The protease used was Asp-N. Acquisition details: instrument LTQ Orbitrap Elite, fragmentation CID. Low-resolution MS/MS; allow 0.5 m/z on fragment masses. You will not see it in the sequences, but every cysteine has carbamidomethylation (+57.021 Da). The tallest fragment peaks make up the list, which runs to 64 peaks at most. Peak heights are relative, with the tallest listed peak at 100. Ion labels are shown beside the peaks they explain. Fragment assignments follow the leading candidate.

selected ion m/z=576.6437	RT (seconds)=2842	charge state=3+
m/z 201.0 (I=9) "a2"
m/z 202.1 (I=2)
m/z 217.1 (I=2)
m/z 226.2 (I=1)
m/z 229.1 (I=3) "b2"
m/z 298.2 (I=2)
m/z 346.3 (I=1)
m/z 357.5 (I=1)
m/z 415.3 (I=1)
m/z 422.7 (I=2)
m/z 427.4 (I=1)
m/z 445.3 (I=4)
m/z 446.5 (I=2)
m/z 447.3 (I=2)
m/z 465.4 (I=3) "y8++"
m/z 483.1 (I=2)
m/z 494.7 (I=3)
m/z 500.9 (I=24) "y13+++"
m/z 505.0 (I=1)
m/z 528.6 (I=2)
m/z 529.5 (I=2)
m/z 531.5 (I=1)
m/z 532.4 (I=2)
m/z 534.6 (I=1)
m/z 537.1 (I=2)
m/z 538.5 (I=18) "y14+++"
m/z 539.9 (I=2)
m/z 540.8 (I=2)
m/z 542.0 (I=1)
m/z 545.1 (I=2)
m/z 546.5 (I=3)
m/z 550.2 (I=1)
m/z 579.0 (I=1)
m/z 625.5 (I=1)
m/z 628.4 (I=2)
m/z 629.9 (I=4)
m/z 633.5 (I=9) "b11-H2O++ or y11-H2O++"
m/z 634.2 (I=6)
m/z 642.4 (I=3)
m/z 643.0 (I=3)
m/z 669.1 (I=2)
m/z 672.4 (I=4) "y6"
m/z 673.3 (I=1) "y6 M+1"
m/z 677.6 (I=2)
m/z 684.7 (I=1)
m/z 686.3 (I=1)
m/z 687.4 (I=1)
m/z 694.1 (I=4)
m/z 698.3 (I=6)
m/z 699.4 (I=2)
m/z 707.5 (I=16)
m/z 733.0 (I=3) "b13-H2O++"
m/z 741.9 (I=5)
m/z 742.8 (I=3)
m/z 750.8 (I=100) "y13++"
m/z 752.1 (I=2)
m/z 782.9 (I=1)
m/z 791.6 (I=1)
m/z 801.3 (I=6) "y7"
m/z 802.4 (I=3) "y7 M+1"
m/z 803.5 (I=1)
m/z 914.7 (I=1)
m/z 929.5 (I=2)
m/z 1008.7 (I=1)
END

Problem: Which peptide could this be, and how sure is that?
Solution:
  DLSEEPKKENIAQVK	very high, 99%

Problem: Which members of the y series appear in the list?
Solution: y6, y7, y8, y13 and y14.

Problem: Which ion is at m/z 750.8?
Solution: m/z 750.8 = y13++; the last 13 residues (SEEPKKENIAQVK), charge 2+.